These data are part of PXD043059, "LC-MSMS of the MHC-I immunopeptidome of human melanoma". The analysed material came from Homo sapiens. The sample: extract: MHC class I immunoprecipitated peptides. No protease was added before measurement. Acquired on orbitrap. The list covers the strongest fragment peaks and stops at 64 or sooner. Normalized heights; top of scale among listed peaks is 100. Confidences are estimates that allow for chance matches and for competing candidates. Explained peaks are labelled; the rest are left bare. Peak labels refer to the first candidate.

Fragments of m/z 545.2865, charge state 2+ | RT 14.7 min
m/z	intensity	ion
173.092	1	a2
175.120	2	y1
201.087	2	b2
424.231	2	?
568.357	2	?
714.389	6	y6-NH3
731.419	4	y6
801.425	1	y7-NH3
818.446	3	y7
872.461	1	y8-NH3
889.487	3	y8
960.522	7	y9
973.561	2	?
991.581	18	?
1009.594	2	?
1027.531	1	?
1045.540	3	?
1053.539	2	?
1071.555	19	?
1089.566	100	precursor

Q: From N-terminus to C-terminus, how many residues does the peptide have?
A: 10 amino acid residues.

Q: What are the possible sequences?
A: EAASPTTRTR (very high, 99%)

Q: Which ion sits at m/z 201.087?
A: The m/z 201.087 peak is b2, meaning the first 2 residues (EA), charge 1+.

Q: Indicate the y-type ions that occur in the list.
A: y1, y6, y7, y8 and y9.